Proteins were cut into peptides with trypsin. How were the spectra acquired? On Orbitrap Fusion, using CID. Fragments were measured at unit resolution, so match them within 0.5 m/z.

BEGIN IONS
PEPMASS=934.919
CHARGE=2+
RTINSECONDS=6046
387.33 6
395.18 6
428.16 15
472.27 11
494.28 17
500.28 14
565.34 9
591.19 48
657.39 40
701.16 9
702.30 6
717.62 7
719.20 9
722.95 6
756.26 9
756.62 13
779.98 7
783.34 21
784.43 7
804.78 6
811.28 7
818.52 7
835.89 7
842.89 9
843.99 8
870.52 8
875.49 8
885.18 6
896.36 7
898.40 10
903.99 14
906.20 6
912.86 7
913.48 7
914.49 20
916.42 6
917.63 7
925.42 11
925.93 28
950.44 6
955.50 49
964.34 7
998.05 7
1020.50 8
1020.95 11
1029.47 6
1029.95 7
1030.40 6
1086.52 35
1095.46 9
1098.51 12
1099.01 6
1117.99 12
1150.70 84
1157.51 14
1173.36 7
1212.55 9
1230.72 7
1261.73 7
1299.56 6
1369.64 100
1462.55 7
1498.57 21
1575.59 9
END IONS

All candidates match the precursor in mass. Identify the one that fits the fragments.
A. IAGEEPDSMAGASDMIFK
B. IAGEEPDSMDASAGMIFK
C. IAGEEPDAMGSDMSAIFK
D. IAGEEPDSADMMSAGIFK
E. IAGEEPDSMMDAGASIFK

Pick C, IAGEEPDAMGSDMSAIFK. The matched b and y ions number 8 for A, 7 for B, 15 for C, 8 for D and 9 for E.

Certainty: 0.99
Annotated peaks: {"472.27": "a5", "500.28": "b5", "565.34": "y5", "783.34": "b8", "784.43": "b8 M+1", "811.28": "y7", "842.89": "y16++", "896.36": "b9-H2O", "898.40": "y8", "914.49": "b9", "925.93": "p-H2O++", "955.50": "y9", "1086.52": "y10", "1157.51": "y11", "1173.36": "b12", "1369.64": "y13", "1462.55": "b15", "1498.57": "y14", "1575.59": "b16"}